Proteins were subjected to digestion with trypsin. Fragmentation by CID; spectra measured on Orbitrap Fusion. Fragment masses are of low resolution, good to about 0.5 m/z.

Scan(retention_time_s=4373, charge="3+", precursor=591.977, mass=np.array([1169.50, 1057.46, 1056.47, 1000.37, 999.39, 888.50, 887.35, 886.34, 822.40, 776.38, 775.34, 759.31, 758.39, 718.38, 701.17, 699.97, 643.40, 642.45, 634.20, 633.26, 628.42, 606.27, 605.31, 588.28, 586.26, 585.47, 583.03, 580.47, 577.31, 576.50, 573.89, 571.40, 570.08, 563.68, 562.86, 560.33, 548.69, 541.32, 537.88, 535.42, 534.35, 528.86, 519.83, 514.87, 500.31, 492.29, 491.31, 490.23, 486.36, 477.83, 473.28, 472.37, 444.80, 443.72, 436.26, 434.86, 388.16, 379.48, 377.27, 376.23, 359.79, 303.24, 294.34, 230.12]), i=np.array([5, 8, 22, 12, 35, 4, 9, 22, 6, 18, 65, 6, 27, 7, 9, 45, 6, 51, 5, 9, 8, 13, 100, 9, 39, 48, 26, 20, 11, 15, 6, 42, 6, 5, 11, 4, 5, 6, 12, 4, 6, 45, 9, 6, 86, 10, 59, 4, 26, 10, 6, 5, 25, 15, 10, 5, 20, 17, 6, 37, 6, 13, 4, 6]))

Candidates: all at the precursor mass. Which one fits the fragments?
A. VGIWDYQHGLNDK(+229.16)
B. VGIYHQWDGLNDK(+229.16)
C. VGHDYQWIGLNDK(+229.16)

VGHDYQWIGLNDK(+229.16), listed as C.

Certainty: 99%
Fragment annotation: y1 +K(+229.16) (376.23); y2 +D (491.31); y3 +N (605.31); y3²⁺ (303.24); y4 +L (718.38); y4²⁺ (359.79); y5 +G (775.34); y5²⁺ (388.16); y6²⁺ +I (444.80); y7²⁺ +W (537.88); b7 (886.34); b7²⁺ (443.72); b8 +I (999.39); b8²⁺ (500.31); b9 +G (1056.47); b9²⁺ (528.86); b10 +L (1169.50); b10²⁺ (585.47); b11²⁺ +N (642.45); b12²⁺ +D (699.97); y2-H2O (473.28); y3-NH3 (588.28); y5-NH3 (758.39); b9-H2O²⁺ (519.83); b11-H2O²⁺ (633.26); y6-NH3²⁺ or y6-H2O²⁺ (436.26); y1 iso1 (377.27); y2 iso1 (492.29); y3 iso1 (606.27); y5-NH3 iso1 (759.31); y5 iso1 (776.38); b7 iso1 (887.35); b8 iso1 (1000.37); b9 iso1 (1057.46)